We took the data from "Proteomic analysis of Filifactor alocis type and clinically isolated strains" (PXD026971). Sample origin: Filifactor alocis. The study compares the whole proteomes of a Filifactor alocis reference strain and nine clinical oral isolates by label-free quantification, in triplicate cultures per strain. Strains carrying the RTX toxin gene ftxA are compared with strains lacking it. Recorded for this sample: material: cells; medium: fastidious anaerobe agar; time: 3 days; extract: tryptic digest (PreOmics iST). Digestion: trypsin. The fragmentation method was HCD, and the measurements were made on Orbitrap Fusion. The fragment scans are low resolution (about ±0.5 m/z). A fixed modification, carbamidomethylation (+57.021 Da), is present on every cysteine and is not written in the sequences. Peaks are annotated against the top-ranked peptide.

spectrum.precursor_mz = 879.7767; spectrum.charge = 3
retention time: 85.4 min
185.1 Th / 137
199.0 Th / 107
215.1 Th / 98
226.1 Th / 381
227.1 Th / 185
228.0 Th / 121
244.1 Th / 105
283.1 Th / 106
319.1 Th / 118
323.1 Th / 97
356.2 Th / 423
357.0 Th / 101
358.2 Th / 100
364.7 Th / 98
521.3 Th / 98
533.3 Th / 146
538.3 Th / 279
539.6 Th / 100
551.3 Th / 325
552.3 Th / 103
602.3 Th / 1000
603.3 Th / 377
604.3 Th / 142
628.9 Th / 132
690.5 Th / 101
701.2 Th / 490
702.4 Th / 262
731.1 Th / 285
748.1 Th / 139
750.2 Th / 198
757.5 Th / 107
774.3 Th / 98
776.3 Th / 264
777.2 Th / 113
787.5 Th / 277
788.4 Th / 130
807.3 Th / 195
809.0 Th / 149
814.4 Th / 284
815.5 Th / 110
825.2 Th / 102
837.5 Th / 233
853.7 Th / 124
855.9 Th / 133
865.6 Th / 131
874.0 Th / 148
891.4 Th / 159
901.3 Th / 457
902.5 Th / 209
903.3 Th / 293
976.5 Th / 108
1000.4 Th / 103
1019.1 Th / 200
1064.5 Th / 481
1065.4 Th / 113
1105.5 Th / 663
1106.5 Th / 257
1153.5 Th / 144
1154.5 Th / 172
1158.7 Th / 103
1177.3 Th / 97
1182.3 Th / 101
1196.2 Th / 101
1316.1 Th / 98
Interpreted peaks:
- y2+ +PK, 244.1
- y6+, 701.2
- y7+ +I, 814.4
- y8+ +S, 901.3
- y9+ +Y, 1064.5
- y20++, 1154.5
- b2+ +VD, 215.1
- b10+, 1105.5
- b13++ +PEE, 731.1
- b14++ +L, 787.5
- y2-H2O+, 226.1
- b16-H2O++, 903.3
- precursor-H2O+++, 874.0
- y6+ isotope, 702.4
- y7+ isotope, 815.5
- y8+ isotope, 902.5
- y9+ isotope, 1065.4
- b10+ isotope, 1106.5
Match: VDDPKPPQLDPEELYSIVPM(+15.99)NPK (very strong)
Mods: oxidation on M20
Precursor error: +1.5 ppm
Share of listed intensity explained: 40%
Protein match: Glutaconyl-CoA decarboxylase subunit alpha (gcdA, D6GTN3)
Position in protein: 296-318
Neutral mass: 2636.308 Da
Order not shown by the fragments: V1-D2, P4-D10, P11-E13, V18-N21, P22-K23